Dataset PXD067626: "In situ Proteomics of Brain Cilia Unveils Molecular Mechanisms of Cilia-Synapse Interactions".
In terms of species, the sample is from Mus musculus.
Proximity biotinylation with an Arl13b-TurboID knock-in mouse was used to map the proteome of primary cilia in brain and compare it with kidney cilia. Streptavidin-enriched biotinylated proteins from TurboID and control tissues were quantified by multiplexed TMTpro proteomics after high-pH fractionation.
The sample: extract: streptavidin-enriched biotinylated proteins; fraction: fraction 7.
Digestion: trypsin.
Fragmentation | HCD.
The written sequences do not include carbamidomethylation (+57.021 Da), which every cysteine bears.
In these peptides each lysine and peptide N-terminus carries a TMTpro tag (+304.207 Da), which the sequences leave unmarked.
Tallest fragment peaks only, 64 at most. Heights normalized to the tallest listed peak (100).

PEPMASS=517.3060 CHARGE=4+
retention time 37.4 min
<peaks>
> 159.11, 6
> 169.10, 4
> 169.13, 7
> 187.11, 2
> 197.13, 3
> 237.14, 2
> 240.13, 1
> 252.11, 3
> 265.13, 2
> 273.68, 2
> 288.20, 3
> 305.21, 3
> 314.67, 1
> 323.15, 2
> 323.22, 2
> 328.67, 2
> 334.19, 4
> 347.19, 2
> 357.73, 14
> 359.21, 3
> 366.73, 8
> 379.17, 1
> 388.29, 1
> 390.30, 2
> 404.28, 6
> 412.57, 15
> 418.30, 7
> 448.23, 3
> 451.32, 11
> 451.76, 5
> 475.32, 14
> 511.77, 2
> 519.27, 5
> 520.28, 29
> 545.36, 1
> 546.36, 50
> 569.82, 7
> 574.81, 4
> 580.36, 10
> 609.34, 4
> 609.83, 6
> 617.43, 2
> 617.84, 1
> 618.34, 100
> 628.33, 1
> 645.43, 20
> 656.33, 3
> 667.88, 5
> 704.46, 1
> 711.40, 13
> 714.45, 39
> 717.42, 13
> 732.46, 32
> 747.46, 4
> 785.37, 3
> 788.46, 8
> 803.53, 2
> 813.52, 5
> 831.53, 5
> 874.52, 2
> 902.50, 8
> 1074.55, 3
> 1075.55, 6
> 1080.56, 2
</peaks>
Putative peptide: IGAVSVPVHNAHEK 99%
Mods: only the fixed ones; Elemental formula: C80[13C]14H154N22[15N]4O25; Theoretical neutral mass: 2065.1930 Da; Mass error: +0.9 ppm; Explained intensity: 87%; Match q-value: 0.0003; Protein: von Willebrand factor A domain-containing protein 8 (Vwa8, Q8CC88); Organism: Mus musculus; Precursor neutral mass: 2065.195 Da
What each peak is:
- 159.11: int. VS-CO
- 169.10: int. VS-H2O
- 169.13: int. VP-CO
- 187.11: int. VS
- 197.13: int. VP
- 237.14: int. VH
- 252.11: int. HN
- 305.21: intact tag
- 323.15: int. HNA
- 334.19: int. PVH
- 347.19: y6+++
- 359.21: y3++
- 390.30: a1+
- 412.57: y8+++
- 418.30: b1+
- 448.23: int. PVHN
- 451.32: y1+
- 451.76: y5++
- 475.32: b2+
- 511.77: y6-NH3++
- 519.27: int. PVHNA
- 520.28: y6++
- 546.36: b3+
- 569.82: y7++
- 580.36: y2+
- 609.34: y8-H2O++
- 609.83: y8-NH3++
- 617.43: a4+
- 618.34: y8++
- 645.43: b4+
- 656.33: int. PVHNAH
- 667.88: y9++
- 704.46: a5+
- 711.40: y10++
- 714.45: b5-H2O+
- 717.42: y3+
- 732.46: b5+
- 788.46: y4+
- 803.53: a6+
- 813.52: b6-H2O+
- 831.53: b6+
- 902.50: y5+